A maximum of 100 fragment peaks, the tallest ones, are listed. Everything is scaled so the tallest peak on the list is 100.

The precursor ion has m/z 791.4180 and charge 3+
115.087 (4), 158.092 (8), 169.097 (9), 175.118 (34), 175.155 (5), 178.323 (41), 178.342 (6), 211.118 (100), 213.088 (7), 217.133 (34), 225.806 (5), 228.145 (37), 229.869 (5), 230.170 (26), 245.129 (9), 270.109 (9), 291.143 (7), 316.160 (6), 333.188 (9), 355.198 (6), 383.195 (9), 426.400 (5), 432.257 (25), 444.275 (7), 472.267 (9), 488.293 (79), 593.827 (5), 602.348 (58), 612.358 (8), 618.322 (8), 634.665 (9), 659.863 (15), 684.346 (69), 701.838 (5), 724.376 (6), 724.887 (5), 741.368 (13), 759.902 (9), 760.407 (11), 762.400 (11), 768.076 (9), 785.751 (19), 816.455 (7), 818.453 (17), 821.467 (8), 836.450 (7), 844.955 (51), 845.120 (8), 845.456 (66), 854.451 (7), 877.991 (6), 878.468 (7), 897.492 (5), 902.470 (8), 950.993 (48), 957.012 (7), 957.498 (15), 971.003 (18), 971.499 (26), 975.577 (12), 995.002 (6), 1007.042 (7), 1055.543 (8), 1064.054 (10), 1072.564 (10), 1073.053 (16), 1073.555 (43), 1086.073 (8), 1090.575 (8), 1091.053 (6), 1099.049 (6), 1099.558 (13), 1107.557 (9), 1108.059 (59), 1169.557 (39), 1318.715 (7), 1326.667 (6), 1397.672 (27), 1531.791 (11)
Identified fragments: 158.092 -> y1-NH3, 175.118 -> y1, 211.118 -> b2-NH3, 213.088 -> PD internal, 217.133 -> PF-CO internal, 228.145 -> b2, 230.170 -> cleaved tag, 245.129 -> PF internal, 270.109 -> PDG internal, 316.160 -> y3-NH3, 333.188 -> y3, 383.195 -> PDGL internal, 432.257 -> y4, 444.275 -> a4, 472.267 -> b4, 488.293 -> y7++, 602.348 -> y9++, 618.322 -> y6, 659.863 -> y10++, 684.346 -> b6, 724.376 -> y11++, 741.368 -> b7, 759.902 -> y12++, 760.407 -> y12++ iso1, 844.955 -> y14++, 845.456 -> y14++ iso1, 854.451 -> b8, 902.470 -> y15++, 950.993 -> y16++, 971.003 -> b16++, 971.499 -> b16++ iso1, 975.577 -> y7, 1055.543 -> b18-NH3++, 1064.054 -> b18++, 1073.053 -> y18++, 1091.053 -> b19-NH3++, 1099.558 -> b19++, 1169.557 -> b11, 1318.715 -> y10, 1397.672 -> b13
Sequence: ARPFPDGLAEDIDK(tmt)GEVSAR, 99%
Modified residues: a TMT 6/10/11-plex tag on K14 | Precursor error: -0.6 ppm | Matched intensity: 69% | Backbone bonds with an ion: 15 of 19 | From protein: Elongation factor 2 (EEF2, P13639) | Taxon: Homo sapiens | Neutral mass: 2371.232 Da | Residues whose order the peaks leave open: A1-R2, P3-F4, I12-D13, G15-E16

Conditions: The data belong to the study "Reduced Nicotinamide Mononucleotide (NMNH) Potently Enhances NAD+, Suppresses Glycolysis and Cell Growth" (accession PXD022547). Sample from Homo sapiens. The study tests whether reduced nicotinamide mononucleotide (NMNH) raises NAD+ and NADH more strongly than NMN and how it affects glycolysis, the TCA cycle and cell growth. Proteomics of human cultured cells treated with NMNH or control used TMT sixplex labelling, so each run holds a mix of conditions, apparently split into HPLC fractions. Sample conditions: material: cultured cells. Protease: trypsin. Run on Orbitrap Fusion Lumos, fragmented with HCD.